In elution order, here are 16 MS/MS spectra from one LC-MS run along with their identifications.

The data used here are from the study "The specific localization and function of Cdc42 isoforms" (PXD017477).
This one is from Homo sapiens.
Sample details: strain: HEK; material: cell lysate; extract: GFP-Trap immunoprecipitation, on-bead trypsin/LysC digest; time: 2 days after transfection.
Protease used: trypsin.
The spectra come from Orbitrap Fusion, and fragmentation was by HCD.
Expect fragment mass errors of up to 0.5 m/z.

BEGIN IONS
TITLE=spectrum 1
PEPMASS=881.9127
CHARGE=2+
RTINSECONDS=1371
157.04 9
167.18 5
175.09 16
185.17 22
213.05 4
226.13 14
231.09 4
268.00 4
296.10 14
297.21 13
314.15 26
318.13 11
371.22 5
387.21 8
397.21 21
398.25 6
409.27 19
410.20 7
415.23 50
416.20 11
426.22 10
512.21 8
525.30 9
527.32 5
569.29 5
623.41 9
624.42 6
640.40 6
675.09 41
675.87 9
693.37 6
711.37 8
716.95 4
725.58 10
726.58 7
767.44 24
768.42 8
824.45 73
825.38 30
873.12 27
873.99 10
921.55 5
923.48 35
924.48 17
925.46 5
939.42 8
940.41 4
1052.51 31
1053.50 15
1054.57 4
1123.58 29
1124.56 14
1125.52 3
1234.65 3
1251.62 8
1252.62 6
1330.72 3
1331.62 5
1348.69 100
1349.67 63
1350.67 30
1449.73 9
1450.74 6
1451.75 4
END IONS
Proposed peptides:
1. PSETPQAEVGPTGCPHR, 90%
Species: Homo sapiens | Precursor neutral mass: 1761.811 Da
Ions assigned: 175.09 [y(1)], 409.27 [y(3)], 569.29 [y(5)], 767.44 [y(7)], 824.45 [y(8)], 923.48 [y(9)], 1052.51 [y(10)], 1123.58 [y(11)], 1348.69 [y(13)], 675.09 [y(13)²⁺], 1449.73 [y(14)], 725.58 [y(14)²⁺], 185.17 [b(2)], 314.15 [b(3)], 415.23 [b(4)], 640.40 [b(6)], 711.37 [b(7)], 939.42 [b(9)], 1330.72 [y(13)-H2O], 1331.62 [y(13)-NH3], 167.18 [b(2)-H2O], 296.10 [b(3)-H2O], 397.21 [b(4)-H2O], 623.41 [b(6)-NH3], 693.37 [b(7)-H2O], 921.55 [b(9)-H2O], 157.04 [a(2)], 387.21 [a(4)], 873.12 [parent-H2O²⁺], 398.25 [b(4)-H2O+i], 410.20 [y(3)+i], 416.20 [b(4)+i], 768.42 [y(7)+i], 825.38 [y(8)+i], 924.48 [y(9)+i], 940.41 [b(9)+i], 1053.50 [y(10)+i], 1124.56 [y(11)+i], 1349.67 [y(13)+i], 1450.74 [y(14)+i]

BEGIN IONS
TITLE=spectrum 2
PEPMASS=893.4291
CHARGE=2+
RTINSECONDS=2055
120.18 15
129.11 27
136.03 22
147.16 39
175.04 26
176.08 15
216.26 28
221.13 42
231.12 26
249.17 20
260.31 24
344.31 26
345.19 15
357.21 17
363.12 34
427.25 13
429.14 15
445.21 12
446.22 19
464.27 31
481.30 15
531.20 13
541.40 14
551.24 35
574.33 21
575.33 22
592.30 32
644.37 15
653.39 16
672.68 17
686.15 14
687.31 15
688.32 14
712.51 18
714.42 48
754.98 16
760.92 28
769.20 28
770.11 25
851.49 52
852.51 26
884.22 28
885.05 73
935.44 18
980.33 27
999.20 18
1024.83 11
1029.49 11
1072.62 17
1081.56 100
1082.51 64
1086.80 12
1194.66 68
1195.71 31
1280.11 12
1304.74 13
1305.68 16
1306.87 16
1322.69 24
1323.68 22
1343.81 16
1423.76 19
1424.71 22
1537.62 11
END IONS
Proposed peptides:
1. FTNTQITEHYSTCIK, 90%
Species: Homo sapiens | Precursor neutral mass: 1784.844 Da
Ions assigned: 147.16 [y(1)], 260.31 [y(2)], 551.24 [y(5)], 714.42 [y(6)], 851.49 [y(7)], 1081.56 [y(9)], 541.40 [y(9)²⁺], 1194.66 [y(10)], 1423.76 [y(12)], 249.17 [b(2)], 592.30 [b(5)], 935.44 [b(8)], 1072.62 [b(9)], 129.11 [y(1)-H2O], 231.12 [b(2)-H2O], 446.22 [b(4)-H2O], 574.33 [b(5)-H2O], 575.33 [b(5)-NH3], 687.31 [b(6)-H2O], 221.13 [a(2)], 363.12 [b(3) or y(3)], 464.27 [y(4) or b(4)], 712.51 [y(12)²⁺ or b(12)²⁺], 1304.74 [y(11)-H2O or b(11)-H2O], 1305.68 [y(11)-NH3 or b(11)-NH3], 1322.69 [y(11) or b(11)], 136.03 [imm(Y)], 852.51 [y(7)+i], 1082.51 [y(9)+i], 1195.71 [y(10)+i]

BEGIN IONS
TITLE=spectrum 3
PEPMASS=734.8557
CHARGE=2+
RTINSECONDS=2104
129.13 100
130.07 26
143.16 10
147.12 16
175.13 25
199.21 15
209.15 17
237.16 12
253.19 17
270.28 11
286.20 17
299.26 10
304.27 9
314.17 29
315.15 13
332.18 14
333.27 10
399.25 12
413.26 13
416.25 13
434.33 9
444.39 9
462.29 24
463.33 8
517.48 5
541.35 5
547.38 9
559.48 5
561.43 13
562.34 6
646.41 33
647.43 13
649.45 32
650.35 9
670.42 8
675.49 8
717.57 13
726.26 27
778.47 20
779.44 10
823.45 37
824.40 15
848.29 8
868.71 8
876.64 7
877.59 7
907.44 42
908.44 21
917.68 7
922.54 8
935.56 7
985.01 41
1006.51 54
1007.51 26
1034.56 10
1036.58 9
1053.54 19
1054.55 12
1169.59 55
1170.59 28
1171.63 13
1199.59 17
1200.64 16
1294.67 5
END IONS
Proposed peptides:
1. LRYGMSDVMPSGR, 99%
Modified residues: none | Calculated monoisotopic mass: 1467.6963 Da | Species: Homo sapiens | Precursor neutral mass: 1467.697 Da
Ions assigned: 175.13 [y(1)], 547.38 [y(5)], 646.41 [y(6)], 1036.58 [y(10)], 1199.59 [y(11)], 270.28 [b(2)], 823.45 [b(7)], 922.54 [b(8)], 1053.54 [b(9)], 1294.67 [b(12)], 399.25 [y(4)-NH3], 253.19 [b(2)-NH3], 416.25 [y(4) or b(3)-NH3], 647.43 [y(6)+i], 824.40 [b(7)+i], 1054.55 [b(9)+i], 1200.64 [y(11)+i]

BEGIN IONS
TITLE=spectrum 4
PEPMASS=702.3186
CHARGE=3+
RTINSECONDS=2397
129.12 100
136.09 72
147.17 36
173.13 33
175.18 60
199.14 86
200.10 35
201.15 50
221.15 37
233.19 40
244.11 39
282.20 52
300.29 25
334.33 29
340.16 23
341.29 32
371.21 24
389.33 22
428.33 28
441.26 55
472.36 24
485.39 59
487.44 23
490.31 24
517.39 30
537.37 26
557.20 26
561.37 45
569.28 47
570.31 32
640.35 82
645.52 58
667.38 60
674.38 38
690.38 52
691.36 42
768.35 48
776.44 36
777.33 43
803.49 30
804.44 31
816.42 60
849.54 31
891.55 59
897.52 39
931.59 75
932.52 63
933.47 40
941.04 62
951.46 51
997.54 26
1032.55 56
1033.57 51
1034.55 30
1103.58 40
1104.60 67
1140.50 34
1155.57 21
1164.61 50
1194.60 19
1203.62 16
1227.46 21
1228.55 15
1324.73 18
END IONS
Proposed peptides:
1. FIQQTYPSGGEEQAQYCR, 90%
Species: Homo sapiens | Precursor neutral mass: 2103.934 Da
Ions assigned: 175.18 [y(1)], 441.26 [y(3)], 221.15 [y(3)²⁺], 569.28 [y(4)], 640.35 [y(5)], 768.35 [y(6)], 897.52 [y(7)], 1140.50 [y(10)], 1227.46 [y(11)], 1324.73 [y(12)], 389.33 [b(3)], 517.39 [b(4)], 371.21 [b(3)-H2O], 233.19 [a(2)], 136.09 [imm(Y)], 1228.55 [y(11)+i]

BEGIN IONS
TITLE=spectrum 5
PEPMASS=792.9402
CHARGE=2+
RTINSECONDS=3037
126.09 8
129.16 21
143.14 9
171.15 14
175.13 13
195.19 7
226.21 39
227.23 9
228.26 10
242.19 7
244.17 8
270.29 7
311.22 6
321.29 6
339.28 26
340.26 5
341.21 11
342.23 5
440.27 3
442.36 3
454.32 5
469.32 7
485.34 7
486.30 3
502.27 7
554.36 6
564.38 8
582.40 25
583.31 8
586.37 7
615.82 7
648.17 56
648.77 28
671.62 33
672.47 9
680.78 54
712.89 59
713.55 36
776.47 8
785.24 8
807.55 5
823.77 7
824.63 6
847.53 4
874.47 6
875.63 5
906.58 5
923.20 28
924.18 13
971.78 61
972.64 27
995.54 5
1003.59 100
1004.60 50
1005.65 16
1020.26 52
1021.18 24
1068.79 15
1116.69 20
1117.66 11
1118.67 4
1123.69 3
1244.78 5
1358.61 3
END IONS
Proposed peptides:
1. AGDPKLPVLYQVER, 99%
Modified residues: none | Calculated monoisotopic mass: 1583.8671 Da | Species: Homo sapiens | Precursor neutral mass: 1583.866 Da
Ions assigned: 175.13 [y(1)], 807.55 [y(6)], 906.58 [y(7)], 1003.59 [y(8)], 502.27 [y(8)²⁺], 1116.69 [y(9)], 1244.78 [y(10)], 671.62 [y(11)²⁺], 129.16 [b(2)], 244.17 [b(3)], 341.21 [b(4)], 469.32 [b(5)], 582.40 [b(6)], 226.21 [b(3)-H2O], 564.38 [b(6)-H2O], 874.47 [b(9)-NH3], 554.36 [a(6)], 583.31 [b(6)+i], 1004.60 [y(8)+i], 1117.66 [y(9)+i]

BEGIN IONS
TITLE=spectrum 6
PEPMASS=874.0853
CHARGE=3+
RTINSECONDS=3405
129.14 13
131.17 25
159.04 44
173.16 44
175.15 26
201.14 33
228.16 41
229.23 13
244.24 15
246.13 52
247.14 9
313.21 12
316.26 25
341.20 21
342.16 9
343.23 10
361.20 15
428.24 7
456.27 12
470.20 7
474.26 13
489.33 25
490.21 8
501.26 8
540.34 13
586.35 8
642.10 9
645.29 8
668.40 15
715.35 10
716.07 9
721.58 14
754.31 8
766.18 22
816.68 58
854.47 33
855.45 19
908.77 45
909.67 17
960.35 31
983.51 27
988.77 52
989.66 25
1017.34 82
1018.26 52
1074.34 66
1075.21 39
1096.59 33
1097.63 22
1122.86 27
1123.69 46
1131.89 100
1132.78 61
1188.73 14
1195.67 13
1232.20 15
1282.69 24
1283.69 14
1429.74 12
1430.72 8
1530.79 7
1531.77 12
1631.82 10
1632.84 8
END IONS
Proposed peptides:
1. SASLDNGGCALTTFSVLEGEKNNHR, 90%
Species: Homo sapiens | Precursor neutral mass: 2619.234 Da
Ions assigned: 175.15 [y(1)], 540.34 [y(4)], 668.40 [y(5)], 854.47 [y(7)], 983.51 [y(8)], 1096.59 [y(9)], 1195.67 [y(10)], 1282.69 [y(11)], 642.10 [y(11)²⁺], 1429.74 [y(12)], 715.35 [y(12)²⁺], 1530.79 [y(13)], 766.18 [y(13)²⁺], 1631.82 [y(14)], 816.68 [y(14)²⁺], 908.77 [y(16)²⁺], 960.35 [y(17)²⁺], 988.77 [y(18)²⁺], 1017.34 [y(19)²⁺], 1074.34 [y(20)²⁺], 1131.89 [y(21)²⁺], 159.04 [b(2)], 246.13 [b(3)], 474.26 [b(5)], 645.29 [b(7)], 228.16 [b(3)-H2O], 341.20 [b(4)-H2O], 456.27 [b(5)-H2O], 131.17 [a(2)], 855.45 [y(7)+i], 1097.63 [y(9)+i], 1283.69 [y(11)+i], 1430.72 [y(12)+i], 1632.84 [y(14)+i]

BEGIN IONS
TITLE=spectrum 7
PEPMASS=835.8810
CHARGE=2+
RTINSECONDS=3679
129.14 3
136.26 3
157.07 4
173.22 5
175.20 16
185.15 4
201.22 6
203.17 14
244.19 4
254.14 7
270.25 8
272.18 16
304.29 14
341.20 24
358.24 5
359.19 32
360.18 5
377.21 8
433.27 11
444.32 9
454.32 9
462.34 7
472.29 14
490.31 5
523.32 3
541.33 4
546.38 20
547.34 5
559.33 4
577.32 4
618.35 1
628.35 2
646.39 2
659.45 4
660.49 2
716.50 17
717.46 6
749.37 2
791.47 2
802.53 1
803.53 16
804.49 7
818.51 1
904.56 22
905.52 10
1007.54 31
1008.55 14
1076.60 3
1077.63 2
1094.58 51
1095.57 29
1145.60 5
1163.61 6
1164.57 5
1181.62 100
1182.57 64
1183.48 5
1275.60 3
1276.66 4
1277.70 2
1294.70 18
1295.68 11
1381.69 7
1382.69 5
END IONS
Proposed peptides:
1. DSSSLSSCTSGILEER, 90%
Species: Homo sapiens | Precursor neutral mass: 1669.747 Da
Ions assigned: 175.20 [y(1)], 304.29 [y(2)], 433.27 [y(3)], 546.38 [y(4)], 659.45 [y(5)], 716.50 [y(6)], 803.53 [y(7)], 904.56 [y(8)], 1007.54 [y(9)], 1094.58 [y(10)], 1181.62 [y(11)], 1294.70 [y(12)], 1381.69 [y(13)], 203.17 [b(2)], 377.21 [b(4)], 490.31 [b(5)], 577.32 [b(6)], 1076.60 [y(10)-H2O], 1163.61 [y(11)-H2O], 1276.66 [y(12)-H2O], 185.15 [b(2)-H2O], 272.18 [b(3)-H2O], 359.19 [b(4)-H2O], 472.29 [b(5)-H2O], 559.33 [b(6)-H2O], 646.39 [b(7)-H2O], 749.37 [b(8)-H2O], 462.34 [a(5)], 547.34 [y(4)+i], 660.49 [y(5)+i], 717.46 [y(6)+i], 804.49 [y(7)+i], 905.52 [y(8)+i], 1008.55 [y(9)+i], 1095.57 [y(10)+i], 1182.57 [y(11)+i], 1295.68 [y(12)+i], 1382.69 [y(13)+i]

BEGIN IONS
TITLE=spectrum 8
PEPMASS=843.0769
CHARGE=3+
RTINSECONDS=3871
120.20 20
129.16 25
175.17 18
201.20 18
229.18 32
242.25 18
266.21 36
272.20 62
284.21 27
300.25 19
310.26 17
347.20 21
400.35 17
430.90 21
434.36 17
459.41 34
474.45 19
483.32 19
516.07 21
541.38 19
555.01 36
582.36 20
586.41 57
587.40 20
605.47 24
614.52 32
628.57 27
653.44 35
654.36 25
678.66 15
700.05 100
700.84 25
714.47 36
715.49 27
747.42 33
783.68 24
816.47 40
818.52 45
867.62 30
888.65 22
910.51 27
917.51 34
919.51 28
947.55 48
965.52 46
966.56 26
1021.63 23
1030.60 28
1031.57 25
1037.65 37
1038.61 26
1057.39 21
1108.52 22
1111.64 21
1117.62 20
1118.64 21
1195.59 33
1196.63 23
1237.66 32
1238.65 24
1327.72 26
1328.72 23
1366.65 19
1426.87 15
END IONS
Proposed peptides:
1. HQPANAQIGLMEGNTFCTTLQPR, 90%
Species: Homo sapiens | Precursor neutral mass: 2526.209 Da
Ions assigned: 175.17 [y(1)], 272.20 [y(2)], 400.35 [y(3)], 614.52 [y(5)], 715.49 [y(6)], 818.52 [y(7)], 965.52 [y(8)], 483.32 [y(8)²⁺], 1237.66 [y(11)], 1366.65 [y(12)], 1195.59 [y(22)²⁺], 266.21 [b(2)], 434.36 [b(4)], 310.26 [b(6)²⁺], 747.42 [b(7)], 430.90 [b(8)²⁺], 917.51 [b(9)], 459.41 [b(9)²⁺], 1030.60 [b(10)], 516.07 [b(10)²⁺], 947.55 [y(8)-H2O], 120.20 [imm(F)], 966.56 [y(8)+i], 1238.65 [y(11)+i]

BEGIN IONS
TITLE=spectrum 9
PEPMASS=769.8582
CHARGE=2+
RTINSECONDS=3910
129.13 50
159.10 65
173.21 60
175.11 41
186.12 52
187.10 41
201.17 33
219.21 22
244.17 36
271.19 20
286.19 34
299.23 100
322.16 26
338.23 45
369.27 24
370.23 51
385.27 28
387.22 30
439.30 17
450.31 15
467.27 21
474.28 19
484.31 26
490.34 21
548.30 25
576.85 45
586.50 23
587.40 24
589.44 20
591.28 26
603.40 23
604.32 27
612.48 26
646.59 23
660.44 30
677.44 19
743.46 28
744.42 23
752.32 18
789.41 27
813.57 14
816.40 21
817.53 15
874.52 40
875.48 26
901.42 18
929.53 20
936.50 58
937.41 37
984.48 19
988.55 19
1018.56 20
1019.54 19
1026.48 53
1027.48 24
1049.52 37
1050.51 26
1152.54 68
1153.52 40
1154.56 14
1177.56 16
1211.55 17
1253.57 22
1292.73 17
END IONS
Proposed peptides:
1. GDLTCLEERCPFR, 90%
Species: Homo sapiens | Precursor neutral mass: 1537.702 Da
Ions assigned: 175.11 [y(1)], 322.16 [y(2)], 936.50 [y(7)], 1049.52 [y(8)], 1152.54 [y(9)], 576.85 [y(9)²⁺], 1253.57 [y(10)], 173.21 [b(2)], 286.19 [b(3)], 387.22 [b(4)], 490.34 [b(5)], 603.40 [b(6)], 660.44 [y(5)-H2O], 789.41 [y(6)-H2O], 369.27 [b(4)-H2O], 937.41 [y(7)+i], 1050.51 [y(8)+i], 1153.52 [y(9)+i]

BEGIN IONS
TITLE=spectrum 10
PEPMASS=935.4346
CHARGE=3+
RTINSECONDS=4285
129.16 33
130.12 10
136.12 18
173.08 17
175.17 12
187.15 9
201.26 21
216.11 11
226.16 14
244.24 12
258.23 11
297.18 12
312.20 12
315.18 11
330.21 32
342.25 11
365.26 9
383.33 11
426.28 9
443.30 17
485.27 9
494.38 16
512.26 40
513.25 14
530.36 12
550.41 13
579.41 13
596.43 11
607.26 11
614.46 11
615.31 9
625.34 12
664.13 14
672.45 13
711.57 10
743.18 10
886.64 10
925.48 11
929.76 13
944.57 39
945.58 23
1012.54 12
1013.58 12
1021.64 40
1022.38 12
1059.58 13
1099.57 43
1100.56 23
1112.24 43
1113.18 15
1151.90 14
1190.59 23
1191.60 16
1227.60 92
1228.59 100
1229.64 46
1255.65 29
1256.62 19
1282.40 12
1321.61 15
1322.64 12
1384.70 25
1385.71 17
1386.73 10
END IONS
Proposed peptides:
1. DKAQETMDSLAMVEGVSSCQDLYRK, 90%
Species: Homo sapiens | Precursor neutral mass: 2803.282 Da
Ions assigned: 579.41 [y(4)], 925.48 [y(7)], 1012.54 [y(8)], 1099.57 [y(9)], 550.41 [y(9)²⁺], 1255.65 [y(11)], 1384.70 [y(12)], 244.24 [b(2)], 315.18 [b(3)], 443.30 [b(4)], 1190.59 [b(11)], 1321.61 [b(12)], 129.16 [y(1)-H2O], 226.16 [b(2)-H2O], 297.18 [b(3)-H2O], 426.28 [b(4)-NH3], 216.11 [a(2)], 929.76 [parent-H2O³⁺], 136.12 [imm(Y)], 1100.56 [y(9)+i], 1191.60 [b(11)+i], 1256.62 [y(11)+i], 1322.64 [b(12)+i], 1385.71 [y(12)+i]

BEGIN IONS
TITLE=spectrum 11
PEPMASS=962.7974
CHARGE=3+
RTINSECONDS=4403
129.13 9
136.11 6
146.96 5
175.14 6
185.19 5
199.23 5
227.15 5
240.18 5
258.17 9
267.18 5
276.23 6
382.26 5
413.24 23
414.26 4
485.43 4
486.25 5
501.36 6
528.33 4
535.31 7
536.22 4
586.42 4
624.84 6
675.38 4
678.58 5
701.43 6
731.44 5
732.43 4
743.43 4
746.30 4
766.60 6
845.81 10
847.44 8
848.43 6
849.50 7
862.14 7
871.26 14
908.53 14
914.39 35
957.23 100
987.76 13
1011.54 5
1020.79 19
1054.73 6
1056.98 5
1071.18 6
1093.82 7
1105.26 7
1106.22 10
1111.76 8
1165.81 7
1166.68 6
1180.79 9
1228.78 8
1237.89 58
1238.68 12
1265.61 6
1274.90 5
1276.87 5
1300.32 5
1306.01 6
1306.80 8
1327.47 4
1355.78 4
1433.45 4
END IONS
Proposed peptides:
1. NPEGRFPDLTVELNRWDTAFDHEK, 90%
Modified residues: none | Calculated monoisotopic mass: 2885.3733 Da | Species: Homo sapiens | Precursor neutral mass: 2885.370 Da
Ions assigned: 146.96 [y(1)], 276.23 [y(2)], 413.24 [y(3)], 528.33 [y(4)], 675.38 [y(5)], 746.30 [y(6)], 847.44 [y(7)], 766.60 [y(12)²⁺], 987.76 [y(16)²⁺], 1093.82 [y(18)²⁺], 701.43 [b(6)], 1355.78 [b(12)], 678.58 [b(12)²⁺], 1020.79 [b(17)²⁺], 1071.18 [b(18)²⁺], 1237.89 [b(21)²⁺], 914.39 [b(23)³⁺], 129.13 [y(1)-H2O], 258.17 [y(2)-H2O], 1228.78 [b(21)-H2O²⁺], 871.26 [b(22)³⁺ or y(14)-H2O²⁺], 908.53 [b(23)-NH3³⁺ or b(23)-H2O³⁺], 957.23 [parent-H2O³⁺], 414.26 [y(3)+i]

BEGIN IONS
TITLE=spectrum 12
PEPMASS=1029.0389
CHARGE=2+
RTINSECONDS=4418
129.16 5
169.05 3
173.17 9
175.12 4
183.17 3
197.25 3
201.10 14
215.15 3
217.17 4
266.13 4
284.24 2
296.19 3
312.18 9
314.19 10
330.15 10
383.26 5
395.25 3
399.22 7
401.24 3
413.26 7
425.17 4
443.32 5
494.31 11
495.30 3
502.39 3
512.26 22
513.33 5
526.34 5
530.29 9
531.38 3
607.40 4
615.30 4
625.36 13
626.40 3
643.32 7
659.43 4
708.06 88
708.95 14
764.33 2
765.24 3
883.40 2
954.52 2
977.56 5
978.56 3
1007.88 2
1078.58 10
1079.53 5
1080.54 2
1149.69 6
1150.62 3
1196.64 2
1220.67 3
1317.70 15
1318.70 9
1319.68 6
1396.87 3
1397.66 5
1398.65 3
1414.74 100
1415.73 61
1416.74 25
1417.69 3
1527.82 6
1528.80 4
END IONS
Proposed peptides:
1. TVLSELPPAATGSGLATNVCR, 90%
Species: Homo sapiens | Precursor neutral mass: 2056.063 Da
Ions assigned: 175.12 [y(1)], 977.56 [y(10)], 1078.58 [y(11)], 1149.69 [y(12)], 1220.67 [y(13)], 1317.70 [y(14)], 659.43 [y(14)²⁺], 1414.74 [y(15)], 708.06 [y(15)²⁺], 1527.82 [y(16)], 764.33 [y(16)²⁺], 201.10 [b(2)], 314.19 [b(3)], 401.24 [b(4)], 530.29 [b(5)], 643.32 [b(6)], 1396.87 [y(15)-H2O], 1397.66 [y(15)-NH3], 183.17 [b(2)-H2O], 296.19 [b(3)-H2O], 383.26 [b(4)-H2O], 512.26 [b(5)-H2O], 625.36 [b(6)-H2O], 173.17 [a(2)], 502.39 [a(5)], 615.30 [a(6)], 1196.64 [a(13)], 513.33 [b(5)-H2O+i], 531.38 [b(5)+i], 1079.53 [y(11)+i], 1150.62 [y(12)+i], 1318.70 [y(14)+i], 1398.65 [y(15)-NH3+i], 1415.73 [y(15)+i], 1528.80 [y(16)+i]

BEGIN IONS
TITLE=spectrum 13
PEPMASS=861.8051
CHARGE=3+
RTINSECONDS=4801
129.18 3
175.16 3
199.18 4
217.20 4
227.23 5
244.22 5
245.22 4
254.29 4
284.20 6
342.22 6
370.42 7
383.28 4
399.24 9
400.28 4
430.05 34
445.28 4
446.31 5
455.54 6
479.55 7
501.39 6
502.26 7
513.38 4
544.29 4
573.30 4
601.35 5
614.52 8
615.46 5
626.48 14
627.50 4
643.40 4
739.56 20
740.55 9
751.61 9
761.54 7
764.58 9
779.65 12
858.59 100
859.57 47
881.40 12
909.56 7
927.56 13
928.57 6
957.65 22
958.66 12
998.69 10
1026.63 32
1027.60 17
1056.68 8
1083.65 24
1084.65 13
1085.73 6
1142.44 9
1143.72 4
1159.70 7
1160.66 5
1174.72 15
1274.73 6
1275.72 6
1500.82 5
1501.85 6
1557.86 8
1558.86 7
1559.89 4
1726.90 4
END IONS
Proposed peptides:
1. GRAEVLISTVGPEDCVVPFLTRPK, 90%
Species: Homo sapiens | Precursor neutral mass: 2582.393 Da
Ions assigned: 244.22 [y(2)], 501.39 [y(4)], 614.52 [y(5)], 761.54 [y(6)], 858.59 [y(7)], 430.05 [y(7)²⁺], 957.65 [y(8)], 479.55 [y(8)²⁺], 1056.68 [y(9)], 1159.70 [y(10)], 1274.73 [y(11)], 1500.82 [y(13)], 1557.86 [y(14)], 779.65 [y(14)²⁺], 513.38 [b(5)], 626.48 [b(6)], 739.56 [b(7)], 370.42 [b(7)²⁺], 927.56 [b(9)], 1026.63 [b(10)], 1083.65 [b(11)], 764.58 [b(15)²⁺], 129.18 [y(1)-H2O], 227.23 [y(2)-NH3], 383.28 [y(3)-NH3], 909.56 [b(9)-H2O], 998.69 [a(10)], 627.50 [b(6)+i], 740.55 [b(7)+i], 859.57 [y(7)+i], 928.57 [b(9)+i], 958.66 [y(8)+i], 1027.60 [b(10)+i], 1084.65 [b(11)+i], 1160.66 [y(10)+i], 1275.72 [y(11)+i], 1501.85 [y(13)+i], 1558.86 [y(14)+i]

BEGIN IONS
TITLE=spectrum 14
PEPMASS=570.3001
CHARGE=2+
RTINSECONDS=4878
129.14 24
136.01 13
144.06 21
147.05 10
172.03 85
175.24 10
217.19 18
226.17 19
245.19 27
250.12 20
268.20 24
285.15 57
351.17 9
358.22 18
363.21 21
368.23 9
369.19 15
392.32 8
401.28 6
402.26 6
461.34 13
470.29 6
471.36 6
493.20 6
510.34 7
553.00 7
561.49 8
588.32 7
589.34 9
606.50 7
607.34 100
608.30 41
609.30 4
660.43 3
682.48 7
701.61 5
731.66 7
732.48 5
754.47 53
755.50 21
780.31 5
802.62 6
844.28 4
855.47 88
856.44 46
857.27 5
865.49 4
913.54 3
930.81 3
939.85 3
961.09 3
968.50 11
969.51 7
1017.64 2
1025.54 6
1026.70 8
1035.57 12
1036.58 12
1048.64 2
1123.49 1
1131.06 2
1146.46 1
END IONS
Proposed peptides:
1. NGLTFPFICK, 90%
Species: Homo sapiens | Precursor neutral mass: 1138.586 Da
Ions assigned: 147.05 [y(1)], 250.12 [y(2)], 363.21 [y(3)], 510.34 [y(4)], 607.34 [y(5)], 754.47 [y(6)], 855.47 [y(7)], 968.50 [y(8)], 1025.54 [y(9)], 172.03 [b(2)], 285.15 [b(3)], 129.14 [y(1)-H2O], 493.20 [y(4)-NH3], 589.34 [y(5)-H2O], 268.20 [b(3)-NH3], 368.23 [b(4)-H2O], 369.19 [b(4)-NH3], 144.06 [a(2)], 358.22 [a(4)], 561.49 [parent-H2O²⁺], 608.30 [y(5)+i], 755.50 [y(6)+i], 856.44 [y(7)+i], 969.51 [y(8)+i]

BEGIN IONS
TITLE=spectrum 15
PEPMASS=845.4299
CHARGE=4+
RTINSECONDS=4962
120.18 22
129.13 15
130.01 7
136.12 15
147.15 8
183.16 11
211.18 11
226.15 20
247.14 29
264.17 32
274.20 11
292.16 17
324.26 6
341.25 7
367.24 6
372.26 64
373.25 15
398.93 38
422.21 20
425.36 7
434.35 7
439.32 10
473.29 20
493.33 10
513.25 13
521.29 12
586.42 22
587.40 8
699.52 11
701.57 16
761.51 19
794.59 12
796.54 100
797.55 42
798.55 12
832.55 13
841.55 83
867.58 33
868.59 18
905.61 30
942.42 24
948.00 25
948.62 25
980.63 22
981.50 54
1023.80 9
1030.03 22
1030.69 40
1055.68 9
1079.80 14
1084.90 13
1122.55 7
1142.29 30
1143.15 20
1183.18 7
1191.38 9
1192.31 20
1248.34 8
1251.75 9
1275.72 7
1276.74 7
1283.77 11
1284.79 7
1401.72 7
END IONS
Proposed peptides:
1. QYFVQWCADRNFTKPQDGDVIAPLITPQK, 90%
Species: Homo sapiens | Precursor neutral mass: 3377.690 Da
Ions assigned: 147.15 [y(1)], 372.26 [y(3)], 473.29 [y(4)], 586.42 [y(5)], 699.52 [y(6)], 796.54 [y(7)], 398.93 [y(7)²⁺], 867.58 [y(8)], 434.35 [y(8)²⁺], 980.63 [y(9)], 1079.80 [y(10)], 1251.75 [y(12)], 948.00 [y(25)³⁺], 292.16 [b(2)], 439.32 [b(3)], 129.13 [y(1)-H2O], 341.25 [y(6)-H2O²⁺], 274.20 [b(2)-H2O], 422.21 [b(3)-NH3], 521.29 [b(4)-NH3], 1055.68 [b(17)-H2O²⁺], 264.17 [a(2)], 120.18 [imm(F)], 136.12 [imm(Y)], 373.25 [y(3)+i], 587.40 [y(5)+i], 797.55 [y(7)+i], 868.59 [y(8)+i]

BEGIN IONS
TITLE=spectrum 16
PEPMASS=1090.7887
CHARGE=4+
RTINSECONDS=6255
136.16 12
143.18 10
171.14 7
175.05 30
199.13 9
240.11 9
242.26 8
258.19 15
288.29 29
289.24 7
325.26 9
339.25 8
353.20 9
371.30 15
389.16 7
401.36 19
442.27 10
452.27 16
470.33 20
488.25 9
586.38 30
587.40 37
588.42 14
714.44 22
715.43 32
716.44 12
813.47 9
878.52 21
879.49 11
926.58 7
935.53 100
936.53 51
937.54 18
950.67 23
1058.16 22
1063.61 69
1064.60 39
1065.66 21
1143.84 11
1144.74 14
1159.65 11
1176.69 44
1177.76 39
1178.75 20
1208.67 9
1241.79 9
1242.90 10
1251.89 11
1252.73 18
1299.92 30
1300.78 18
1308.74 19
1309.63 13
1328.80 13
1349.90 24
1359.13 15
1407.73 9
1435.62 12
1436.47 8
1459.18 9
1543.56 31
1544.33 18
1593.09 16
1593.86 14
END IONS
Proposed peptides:
1. GLSLVLSEGSLRDGEEKEPPMEEDVGDTDVLQGYQWLLR, 99%
Modified residues: none | Calculated monoisotopic mass: 4359.1217 Da | Species: Homo sapiens | Precursor neutral mass: 4359.126 Da
Ions assigned: 175.05 [y(1)], 288.29 [y(2)], 401.36 [y(3)], 587.40 [y(4)], 715.43 [y(5)], 878.52 [y(6)], 935.53 [y(7)], 1063.61 [y(8)], 1176.69 [y(9)], 171.14 [b(2)], 258.19 [b(3)], 371.30 [b(4)], 470.33 [b(5)], 950.67 [b(18)²⁺], 1299.92 [b(24)²⁺], 1543.56 [b(29)²⁺], 1593.09 [b(30)²⁺], 1159.65 [y(9)-NH3], 240.11 [b(3)-H2O], 353.20 [b(4)-H2O], 452.27 [b(5)-H2O], 926.58 [b(10)-NH3], 143.18 [a(2)], 136.16 [imm(Y)], 588.42 [y(4)+i], 716.44 [y(5)+i], 879.49 [y(6)+i], 936.53 [y(7)+i], 1064.60 [y(8)+i]